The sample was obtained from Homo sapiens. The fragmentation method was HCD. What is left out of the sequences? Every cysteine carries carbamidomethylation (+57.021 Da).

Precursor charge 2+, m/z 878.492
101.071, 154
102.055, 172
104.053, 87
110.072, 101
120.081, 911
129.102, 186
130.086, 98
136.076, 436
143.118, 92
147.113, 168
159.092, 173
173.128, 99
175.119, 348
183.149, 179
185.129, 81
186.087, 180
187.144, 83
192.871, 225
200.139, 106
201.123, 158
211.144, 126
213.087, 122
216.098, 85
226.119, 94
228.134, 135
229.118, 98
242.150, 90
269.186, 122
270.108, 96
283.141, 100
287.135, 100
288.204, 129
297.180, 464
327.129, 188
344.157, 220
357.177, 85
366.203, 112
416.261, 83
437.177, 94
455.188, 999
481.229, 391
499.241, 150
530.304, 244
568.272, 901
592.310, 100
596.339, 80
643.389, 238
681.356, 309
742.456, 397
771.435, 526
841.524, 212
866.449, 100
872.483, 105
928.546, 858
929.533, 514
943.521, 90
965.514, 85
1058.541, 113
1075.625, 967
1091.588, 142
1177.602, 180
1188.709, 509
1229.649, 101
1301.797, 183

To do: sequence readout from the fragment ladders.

The precursor has m/z 878.492 and charge 2+, which gives a neutral mass of 1754.969 Da.

y ladder from the C-terminus, baseline water + proton = 19.018:
y1 175.119: +156.101 = R
y2 288.204: +113.085 = L/I
y3 416.261: +128.057 = Q
y4 530.304: +114.043 = N
y5 643.389: +113.085 = L/I
y6 742.456: +99.067 = V
y7 841.524: +99.068 = V
y9 1075.625: +234.101 = possibly A + Y, or F + S, or H + P
y10 1188.709: +113.084 = L/I
y11 1301.797: +113.088 = L/I
The whole peptide (MH+) lies 454.18 above the last y ion, matching residues left unassigned

For the b series, read from the N-terminus and start from a proton (1.007):
b? 270.108: +269.101 = residues left unassigned
b? 327.129: +57.021 = G
b? 455.188: +128.059 = Q
b? 568.272: +113.084 = L/I
b? 681.356: +113.084 = L/I

Reading, N- to C-terminus: <269.101>GQLL<234.101>VVLNQLR (unresolved stretches are given as masses). Each L may be isoleucine.

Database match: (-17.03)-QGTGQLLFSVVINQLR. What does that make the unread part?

269.101 Da is (-17.03)-QGT, whose residues add up to 269.101.
234.101 Da is FS, whose residues add up to 234.100.
Total: 1754.968 Da calculated, 1754.969 Da from the precursor.

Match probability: 99%
Ion assignments:
immonium Q	101.071
immonium F	120.081
y1	175.119
int GQ	186.087
int IN-CO	200.139
int GTG	216.098
int IN	228.134
int QL	242.150
b3	270.108
int TGQ	287.135
y2	288.204
b4	327.129
int GTGQ	344.157
y3	416.261
b5-H2O	437.177
b5	455.188
y4	530.304
b6	568.272
y5	643.389
b7	681.356
y6	742.456
y7	841.524
y9	1075.625
y10	1188.709
y11	1301.797